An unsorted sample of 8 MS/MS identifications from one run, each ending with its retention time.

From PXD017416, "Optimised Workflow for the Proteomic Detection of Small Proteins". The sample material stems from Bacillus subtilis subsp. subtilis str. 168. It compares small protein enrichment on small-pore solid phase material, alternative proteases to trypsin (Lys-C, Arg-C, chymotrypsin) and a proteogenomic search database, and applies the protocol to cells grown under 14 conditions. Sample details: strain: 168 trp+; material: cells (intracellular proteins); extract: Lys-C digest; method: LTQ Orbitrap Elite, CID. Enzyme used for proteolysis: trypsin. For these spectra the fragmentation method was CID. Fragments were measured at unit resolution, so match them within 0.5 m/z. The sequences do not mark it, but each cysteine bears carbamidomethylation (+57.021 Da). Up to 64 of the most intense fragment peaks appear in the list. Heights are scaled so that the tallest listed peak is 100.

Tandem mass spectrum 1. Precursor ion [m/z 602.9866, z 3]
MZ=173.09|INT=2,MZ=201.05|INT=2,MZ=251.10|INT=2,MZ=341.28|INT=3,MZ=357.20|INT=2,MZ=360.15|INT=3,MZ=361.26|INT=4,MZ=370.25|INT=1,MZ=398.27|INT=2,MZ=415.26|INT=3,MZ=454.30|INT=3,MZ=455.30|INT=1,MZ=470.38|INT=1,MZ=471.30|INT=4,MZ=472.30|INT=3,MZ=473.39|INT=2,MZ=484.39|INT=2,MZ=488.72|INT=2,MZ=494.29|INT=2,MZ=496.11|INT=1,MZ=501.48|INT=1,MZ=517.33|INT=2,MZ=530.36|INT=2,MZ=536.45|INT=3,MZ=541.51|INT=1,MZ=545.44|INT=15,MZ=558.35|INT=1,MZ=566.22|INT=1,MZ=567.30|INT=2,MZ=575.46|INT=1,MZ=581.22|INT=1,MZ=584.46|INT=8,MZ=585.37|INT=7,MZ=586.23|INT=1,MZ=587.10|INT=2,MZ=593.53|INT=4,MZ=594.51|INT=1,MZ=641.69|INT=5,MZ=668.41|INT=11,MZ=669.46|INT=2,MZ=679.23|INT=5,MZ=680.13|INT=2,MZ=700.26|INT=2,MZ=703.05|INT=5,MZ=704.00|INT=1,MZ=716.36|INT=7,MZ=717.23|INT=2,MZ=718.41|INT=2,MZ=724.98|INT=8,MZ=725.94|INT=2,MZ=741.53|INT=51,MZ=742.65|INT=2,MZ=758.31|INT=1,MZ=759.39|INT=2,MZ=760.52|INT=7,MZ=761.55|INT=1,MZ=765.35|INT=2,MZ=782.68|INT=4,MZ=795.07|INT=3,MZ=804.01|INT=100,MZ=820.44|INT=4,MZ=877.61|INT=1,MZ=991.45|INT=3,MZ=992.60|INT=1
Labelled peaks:
820.44 → y7
488.72 → y8(2+) +R
545.44 → y9(2+) +I
668.41 → y11(2+) +MD
724.98 → y12(2+) +L
760.52 → y13(2+) +A
804.01 → y14(2+) +S
201.05 → b2 +SI
494.29 → b9(2+)
341.28 → b4-H2O
454.30 → b5-H2O
Candidate: SISALMDIRPDYANLK 99%
Retention time: 43.8 min

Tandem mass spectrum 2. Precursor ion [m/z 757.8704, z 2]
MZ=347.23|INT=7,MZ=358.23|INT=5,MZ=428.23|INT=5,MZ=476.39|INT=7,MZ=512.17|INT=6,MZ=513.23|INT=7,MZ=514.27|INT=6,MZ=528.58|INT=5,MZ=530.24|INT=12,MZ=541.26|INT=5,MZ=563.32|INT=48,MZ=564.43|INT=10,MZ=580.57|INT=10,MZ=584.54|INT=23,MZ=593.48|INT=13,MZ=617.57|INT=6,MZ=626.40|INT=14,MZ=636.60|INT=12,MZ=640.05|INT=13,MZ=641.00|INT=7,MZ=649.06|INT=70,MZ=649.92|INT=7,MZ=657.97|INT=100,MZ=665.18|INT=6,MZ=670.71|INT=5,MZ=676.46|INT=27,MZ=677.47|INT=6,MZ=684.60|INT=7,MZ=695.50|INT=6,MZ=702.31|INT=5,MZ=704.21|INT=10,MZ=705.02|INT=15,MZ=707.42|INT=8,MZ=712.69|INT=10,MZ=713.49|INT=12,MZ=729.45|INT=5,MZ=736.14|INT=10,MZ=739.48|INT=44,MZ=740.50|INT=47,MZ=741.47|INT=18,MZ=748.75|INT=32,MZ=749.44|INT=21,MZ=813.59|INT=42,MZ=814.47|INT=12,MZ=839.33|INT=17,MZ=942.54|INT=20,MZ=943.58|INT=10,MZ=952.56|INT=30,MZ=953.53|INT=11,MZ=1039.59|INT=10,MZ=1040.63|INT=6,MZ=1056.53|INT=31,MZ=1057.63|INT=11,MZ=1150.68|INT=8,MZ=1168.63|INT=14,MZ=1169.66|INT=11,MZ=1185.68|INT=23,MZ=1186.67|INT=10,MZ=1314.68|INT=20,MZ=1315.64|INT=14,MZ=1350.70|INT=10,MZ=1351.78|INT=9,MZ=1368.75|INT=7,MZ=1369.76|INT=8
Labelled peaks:
347.23 → y3 +TVK
476.39 → y4 +E
563.32 → y5 +S
676.46 → y6 +I
813.59 → y7 +H
942.54 → y8 +E
1056.53 → y9 +N
1185.68 → y10 +E
593.48 → y10(2+)
1314.68 → y11 +E
657.97 → y11(2+)
707.42 → y12(2+) +V
702.31 → b6
839.33 → b7 +H
952.56 → b8 +I
1039.59 → b9 +S
1168.63 → b10 +E
1368.75 → b12 +TV
649.06 → y11-H2O(2+)
1150.68 → b10-H2O
1350.70 → b12-H2O
748.75 → p-H2O(2+)
564.43 → y5+i
677.47 → y6+i
814.47 → y7+i
943.58 → y8+i
953.53 → b8+i
1040.63 → b9+i
1057.63 → y9+i
1169.66 → b10+i
1186.67 → y10+i
1315.64 → y11+i
1351.78 → b12-H2O+i
1369.76 → b12+i
Candidate: TVEENEHISETVK 99%
Retention time: 17.0 min

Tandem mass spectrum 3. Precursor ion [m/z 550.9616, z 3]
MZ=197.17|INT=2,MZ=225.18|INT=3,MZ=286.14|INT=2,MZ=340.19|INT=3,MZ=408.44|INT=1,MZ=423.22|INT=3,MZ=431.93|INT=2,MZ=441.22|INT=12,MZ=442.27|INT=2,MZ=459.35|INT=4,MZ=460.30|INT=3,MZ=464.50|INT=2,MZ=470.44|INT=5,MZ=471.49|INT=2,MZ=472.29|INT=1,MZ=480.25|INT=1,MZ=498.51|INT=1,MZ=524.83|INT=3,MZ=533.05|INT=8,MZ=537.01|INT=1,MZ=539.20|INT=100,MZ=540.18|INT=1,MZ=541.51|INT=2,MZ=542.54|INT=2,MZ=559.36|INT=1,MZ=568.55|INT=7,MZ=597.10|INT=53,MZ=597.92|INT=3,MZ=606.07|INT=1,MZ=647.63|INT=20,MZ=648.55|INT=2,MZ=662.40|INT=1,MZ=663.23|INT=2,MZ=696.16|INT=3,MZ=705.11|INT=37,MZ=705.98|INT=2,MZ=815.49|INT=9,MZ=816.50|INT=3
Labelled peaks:
524.83 → y8(2+)
568.55 → y9(2+) +S
597.10 → y10(2+) +G
647.63 → y11(2+) +T
705.11 → y12(2+) +D
470.44 → y12(3+)
459.35 → b4
225.18 → b2-H2O
340.19 → b3-H2O
441.22 → b4-H2O
442.27 → b4-H2O+i
Candidate: EIDTGSELRNILYK 99%
Retention time: 41.7 min

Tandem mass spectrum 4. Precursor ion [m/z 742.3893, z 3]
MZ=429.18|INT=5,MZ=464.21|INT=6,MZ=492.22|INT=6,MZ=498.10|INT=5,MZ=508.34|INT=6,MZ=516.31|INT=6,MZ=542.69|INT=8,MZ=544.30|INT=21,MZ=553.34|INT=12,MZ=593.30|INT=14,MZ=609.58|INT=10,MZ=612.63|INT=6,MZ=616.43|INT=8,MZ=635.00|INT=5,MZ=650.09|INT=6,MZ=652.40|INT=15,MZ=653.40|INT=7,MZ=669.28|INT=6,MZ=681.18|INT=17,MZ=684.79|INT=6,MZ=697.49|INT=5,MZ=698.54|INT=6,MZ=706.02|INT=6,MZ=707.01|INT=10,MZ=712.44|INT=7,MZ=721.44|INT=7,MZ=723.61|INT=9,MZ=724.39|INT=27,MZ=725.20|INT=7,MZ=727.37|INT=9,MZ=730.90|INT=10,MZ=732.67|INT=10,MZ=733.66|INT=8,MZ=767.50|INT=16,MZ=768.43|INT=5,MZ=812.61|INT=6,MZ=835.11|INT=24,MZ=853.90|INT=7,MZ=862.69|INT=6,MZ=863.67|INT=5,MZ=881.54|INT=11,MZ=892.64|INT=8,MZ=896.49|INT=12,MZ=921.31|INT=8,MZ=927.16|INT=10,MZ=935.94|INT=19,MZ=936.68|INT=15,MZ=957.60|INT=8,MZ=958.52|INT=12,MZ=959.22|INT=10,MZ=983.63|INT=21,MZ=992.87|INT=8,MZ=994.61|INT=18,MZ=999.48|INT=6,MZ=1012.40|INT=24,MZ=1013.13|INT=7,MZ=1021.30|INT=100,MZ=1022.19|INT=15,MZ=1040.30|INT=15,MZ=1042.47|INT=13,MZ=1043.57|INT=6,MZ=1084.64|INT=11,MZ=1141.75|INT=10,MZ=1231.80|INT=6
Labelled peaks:
553.34 → y4
652.40 → y5 +V
767.50 → y6 +D
896.49 → y7 +E
983.63 → y8 +S
1084.64 → y9 +T
1231.80 → y10 +F
616.43 → y10(2+)
835.11 → y14(2+)
892.64 → y15(2+) +D
935.94 → y16(2+) +S
992.87 → y17(2+) +L
1021.30 → y18(2+) +G
681.18 → y18(3+)
881.54 → b9
994.61 → b10 +L
1141.75 → b11 +F
958.52 → b18(2+)
1040.30 → b19(2+) +Y
927.16 → y16-H2O(2+)
653.40 → y5+i
768.43 → y6+i
Candidate: AIGLSDRPALFTSEDVSRYK 99%
Retention time: 36.5 min

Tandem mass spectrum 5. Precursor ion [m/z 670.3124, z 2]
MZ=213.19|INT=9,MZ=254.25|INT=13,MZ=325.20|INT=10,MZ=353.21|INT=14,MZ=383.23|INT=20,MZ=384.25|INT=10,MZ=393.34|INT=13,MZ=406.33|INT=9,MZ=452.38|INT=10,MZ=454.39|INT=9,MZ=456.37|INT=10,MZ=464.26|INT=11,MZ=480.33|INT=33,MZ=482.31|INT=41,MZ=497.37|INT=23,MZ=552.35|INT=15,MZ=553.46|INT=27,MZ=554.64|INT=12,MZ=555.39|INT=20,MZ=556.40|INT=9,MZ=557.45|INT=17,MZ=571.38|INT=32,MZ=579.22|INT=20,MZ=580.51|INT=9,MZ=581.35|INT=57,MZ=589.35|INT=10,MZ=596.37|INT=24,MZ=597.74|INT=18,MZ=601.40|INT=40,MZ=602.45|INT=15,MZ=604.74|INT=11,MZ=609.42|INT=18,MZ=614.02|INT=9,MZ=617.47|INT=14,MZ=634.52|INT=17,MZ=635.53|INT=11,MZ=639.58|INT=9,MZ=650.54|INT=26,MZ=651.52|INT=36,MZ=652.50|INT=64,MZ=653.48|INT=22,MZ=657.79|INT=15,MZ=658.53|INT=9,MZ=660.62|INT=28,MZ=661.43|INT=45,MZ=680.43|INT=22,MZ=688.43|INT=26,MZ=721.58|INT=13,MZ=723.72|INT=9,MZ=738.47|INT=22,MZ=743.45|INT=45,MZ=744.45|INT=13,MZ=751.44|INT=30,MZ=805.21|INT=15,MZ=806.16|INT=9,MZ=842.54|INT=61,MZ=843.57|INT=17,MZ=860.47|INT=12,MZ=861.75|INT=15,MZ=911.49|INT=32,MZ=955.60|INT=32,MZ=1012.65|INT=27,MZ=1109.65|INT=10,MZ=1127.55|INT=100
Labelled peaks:
480.33 → y4
609.42 → y5 +E
680.43 → y6 +A
751.44 → y7 +A
911.49 → y8 +C
456.37 → y8(2+)
1012.65 → y9 +T
1127.55 → y10 +D
614.02 → y11(2+) +V
213.19 → b2 +IV
589.35 → b5 +DTC
860.47 → b8 +AAE
571.38 → b5-H2O
842.54 → b8-H2O
661.43 → p-H2O(2+)
843.57 → b8-H2O+i
Candidate: IVDTCAAEFDAK 99%
Retention time: 27.5 min

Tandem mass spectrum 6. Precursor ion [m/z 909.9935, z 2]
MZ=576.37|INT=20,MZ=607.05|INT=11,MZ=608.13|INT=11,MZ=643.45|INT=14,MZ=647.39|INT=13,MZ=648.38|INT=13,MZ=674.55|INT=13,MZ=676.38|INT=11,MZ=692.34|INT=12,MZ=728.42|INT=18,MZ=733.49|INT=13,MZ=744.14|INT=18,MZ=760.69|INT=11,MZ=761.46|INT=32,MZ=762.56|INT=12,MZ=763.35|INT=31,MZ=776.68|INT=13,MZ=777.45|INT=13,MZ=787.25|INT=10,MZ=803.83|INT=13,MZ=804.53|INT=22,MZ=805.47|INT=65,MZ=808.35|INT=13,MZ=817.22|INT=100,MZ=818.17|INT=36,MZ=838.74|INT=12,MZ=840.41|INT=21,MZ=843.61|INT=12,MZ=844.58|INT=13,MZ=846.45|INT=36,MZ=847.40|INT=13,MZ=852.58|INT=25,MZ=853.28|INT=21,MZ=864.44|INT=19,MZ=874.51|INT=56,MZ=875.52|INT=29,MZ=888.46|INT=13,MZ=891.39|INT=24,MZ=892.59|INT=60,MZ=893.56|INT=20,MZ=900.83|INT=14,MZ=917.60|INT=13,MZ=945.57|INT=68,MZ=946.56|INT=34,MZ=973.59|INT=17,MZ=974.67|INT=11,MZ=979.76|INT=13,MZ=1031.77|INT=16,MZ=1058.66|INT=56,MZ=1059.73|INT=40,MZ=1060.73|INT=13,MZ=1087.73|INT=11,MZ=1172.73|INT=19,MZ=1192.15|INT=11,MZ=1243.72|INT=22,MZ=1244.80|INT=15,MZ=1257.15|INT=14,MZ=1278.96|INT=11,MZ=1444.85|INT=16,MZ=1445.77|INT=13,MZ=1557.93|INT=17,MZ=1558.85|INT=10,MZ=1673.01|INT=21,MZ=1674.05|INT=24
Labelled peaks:
576.37 → y5
647.39 → y6 +A
761.46 → y7 +N
874.51 → y8 +I
973.59 → y9 +V
817.22 → y14(2+)
733.49 → b6
846.45 → b7 +L
945.57 → b8 +V
1058.66 → b9 +I
1172.73 → b10 +N
1243.72 → b11 +A
1444.85 → b13 +SN
1557.93 → b14 +I
1673.01 → b15 +D
917.60 → a8
762.56 → y7+i
847.40 → b7+i
875.52 → y8+i
946.56 → b8+i
974.67 → y9+i
1059.73 → b9+i
1244.80 → b11+i
1445.77 → b13+i
1558.85 → b14+i
1674.05 → b15+i
Candidate: GENRYLLVINASNIDK 99%
Retention time: 37.2 min

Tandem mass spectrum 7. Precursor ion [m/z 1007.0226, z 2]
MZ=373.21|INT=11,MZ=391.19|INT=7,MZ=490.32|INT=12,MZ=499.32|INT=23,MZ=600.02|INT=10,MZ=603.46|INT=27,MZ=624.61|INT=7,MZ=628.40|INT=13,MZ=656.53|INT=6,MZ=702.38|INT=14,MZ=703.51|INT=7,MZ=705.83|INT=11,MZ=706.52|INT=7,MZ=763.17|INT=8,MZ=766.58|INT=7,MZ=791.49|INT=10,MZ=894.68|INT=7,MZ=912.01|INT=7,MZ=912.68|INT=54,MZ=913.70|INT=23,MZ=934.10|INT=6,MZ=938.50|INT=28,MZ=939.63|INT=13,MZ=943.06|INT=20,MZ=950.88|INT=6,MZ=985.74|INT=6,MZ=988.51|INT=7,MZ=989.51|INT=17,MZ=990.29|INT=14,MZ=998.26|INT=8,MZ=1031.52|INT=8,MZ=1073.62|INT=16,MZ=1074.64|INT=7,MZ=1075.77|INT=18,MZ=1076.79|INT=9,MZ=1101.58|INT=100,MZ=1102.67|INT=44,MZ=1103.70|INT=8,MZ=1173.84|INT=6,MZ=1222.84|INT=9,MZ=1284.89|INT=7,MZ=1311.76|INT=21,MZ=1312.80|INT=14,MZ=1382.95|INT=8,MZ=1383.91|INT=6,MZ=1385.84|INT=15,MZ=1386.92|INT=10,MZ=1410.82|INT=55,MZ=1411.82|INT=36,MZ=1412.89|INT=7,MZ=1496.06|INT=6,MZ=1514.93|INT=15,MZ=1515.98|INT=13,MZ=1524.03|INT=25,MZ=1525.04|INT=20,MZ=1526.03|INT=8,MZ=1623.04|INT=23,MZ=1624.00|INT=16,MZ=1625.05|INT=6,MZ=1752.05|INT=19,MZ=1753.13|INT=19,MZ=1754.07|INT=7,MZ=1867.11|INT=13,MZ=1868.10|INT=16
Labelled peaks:
391.19 → y3 +EDK
490.32 → y4 +V
603.46 → y5 +L
702.38 → y6 +V
912.68 → y8 +PL
1075.77 → y9 +Y
1222.84 → y10 +F
1385.84 → y11 +Y
1514.93 → y12 +E
950.88 → y15(2+) +RND
499.32 → b4
628.40 → b5 +E
791.49 → b6 +Y
938.50 → b7 +F
1101.58 → b8 +Y
600.02 → b9(2+) +P
1311.76 → b10 +L
656.53 → b10(2+)
1410.82 → b11 +V
1524.03 → b12 +L
1623.04 → b13 +V
1752.05 → b14 +E
1867.11 → b15 +D
934.10 → b15(2+)
373.21 → y3-H2O
894.68 → y8-H2O
1073.62 → a8
1496.06 → a12
998.26 → p-H2O(2+)
703.51 → y6+i
913.70 → y8+i
939.63 → b7+i
1076.79 → y9+i
1102.67 → b8+i
1312.80 → b10+i
1386.92 → y11+i
1411.82 → b11+i
1515.98 → y12+i
1525.04 → b12+i
1624.00 → b13+i
1753.13 → b14+i
1868.10 → b15+i
Candidate: IRNDEYFYPLVLVEDK 99%
Retention time: 52.2 min

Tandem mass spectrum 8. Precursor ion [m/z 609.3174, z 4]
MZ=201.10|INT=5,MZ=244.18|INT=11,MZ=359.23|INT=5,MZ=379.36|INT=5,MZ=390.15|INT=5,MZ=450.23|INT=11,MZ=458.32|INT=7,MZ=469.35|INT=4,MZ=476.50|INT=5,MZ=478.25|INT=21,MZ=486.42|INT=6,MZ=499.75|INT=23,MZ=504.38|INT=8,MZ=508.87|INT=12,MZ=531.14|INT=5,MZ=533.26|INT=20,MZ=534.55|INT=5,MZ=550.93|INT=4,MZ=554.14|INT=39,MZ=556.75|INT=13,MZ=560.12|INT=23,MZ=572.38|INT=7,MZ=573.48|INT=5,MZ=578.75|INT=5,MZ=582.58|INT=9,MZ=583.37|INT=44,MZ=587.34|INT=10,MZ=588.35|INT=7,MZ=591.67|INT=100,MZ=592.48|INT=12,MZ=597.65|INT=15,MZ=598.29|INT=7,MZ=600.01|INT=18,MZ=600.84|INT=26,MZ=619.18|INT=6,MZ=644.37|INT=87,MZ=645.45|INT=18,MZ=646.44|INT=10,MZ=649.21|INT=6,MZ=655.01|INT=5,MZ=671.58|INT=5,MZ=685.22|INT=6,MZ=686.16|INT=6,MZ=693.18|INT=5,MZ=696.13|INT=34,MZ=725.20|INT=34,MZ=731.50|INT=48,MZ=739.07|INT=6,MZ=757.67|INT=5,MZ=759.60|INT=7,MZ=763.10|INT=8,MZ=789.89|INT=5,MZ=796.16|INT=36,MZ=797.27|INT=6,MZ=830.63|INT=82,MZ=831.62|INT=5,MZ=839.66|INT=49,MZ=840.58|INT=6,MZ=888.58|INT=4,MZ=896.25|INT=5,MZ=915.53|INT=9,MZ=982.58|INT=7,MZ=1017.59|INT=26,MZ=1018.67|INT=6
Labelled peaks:
244.18 → y2 +PK
359.23 → y3 +D
587.34 → y5 +DL
644.37 → y6 +G
696.13 → b11(2+)
731.50 → b12(2+) +A
796.16 → b13(2+) +E
839.66 → b14(2+) +S
560.12 → b14(3+)
896.25 → b15(2+) +L
830.63 → b14-H2O(2+)
915.53 → b16-H2O(2+)
645.45 → y6+i
Candidate: ARVYYERIEPIAESLGDLDPK 90%
Retention time: 42.2 min